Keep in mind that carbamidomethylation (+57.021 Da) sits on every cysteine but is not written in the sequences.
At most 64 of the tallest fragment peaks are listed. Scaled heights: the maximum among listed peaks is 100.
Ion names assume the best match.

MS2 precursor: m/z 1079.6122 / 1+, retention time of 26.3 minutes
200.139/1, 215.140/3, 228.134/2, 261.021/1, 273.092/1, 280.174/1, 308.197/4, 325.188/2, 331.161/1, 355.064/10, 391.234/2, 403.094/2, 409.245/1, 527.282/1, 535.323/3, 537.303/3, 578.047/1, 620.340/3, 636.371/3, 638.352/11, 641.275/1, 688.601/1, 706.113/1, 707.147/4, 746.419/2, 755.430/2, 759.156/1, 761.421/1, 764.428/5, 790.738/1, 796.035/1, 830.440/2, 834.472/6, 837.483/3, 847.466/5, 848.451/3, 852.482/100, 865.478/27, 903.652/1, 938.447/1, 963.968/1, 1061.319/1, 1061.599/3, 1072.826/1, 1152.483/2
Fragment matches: 215.140 (y2 +PV), 755.430 (y7), 852.482 (y8 +P), 228.134 (b2 +NI), 325.188 (b3 +P), 535.323 (b5 +PL), 636.371 (b6 +T), 764.428 (b7 +Q), 865.478 (b8 +T), 527.282 (y5-H2O), 834.472 (y8-H2O), 746.419 (b7-H2O), 847.466 (b8-H2O), 848.451 (b8-NH3), 200.139 (a2), 837.483 (a8), 1061.599 (precursor-H2O), 308.197 (internal IPP), 331.161 (internal TQT), 409.245 (internal PPLT), 537.303 (internal PPLTQ), 638.352 (internal PPLTQT)
Match: NIPPLTQTPV - near certain
Mods: none | Calculated monoisotopic mass: 1078.6023 Da | Intensity explained: 82% | Protein match: Beta-casein (CSN2, P02666) | Organism: Bos taurus | Measured neutral mass: 1078.605 Da | Residues whose order the peaks leave open: N1-I2, P4-L5, P9-V10

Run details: Species sampled: Homo sapiens. The sample: strain: A375; material: melanoma cells; genotype: wild type; extract: MHC class I immunopeptides (mild acid elution); method: Orbitrap Astral, data dependent acquisition. Was there a digestion step? No, the peptides were measured without protease treatment. The spectra were recorded with HCD fragmentation.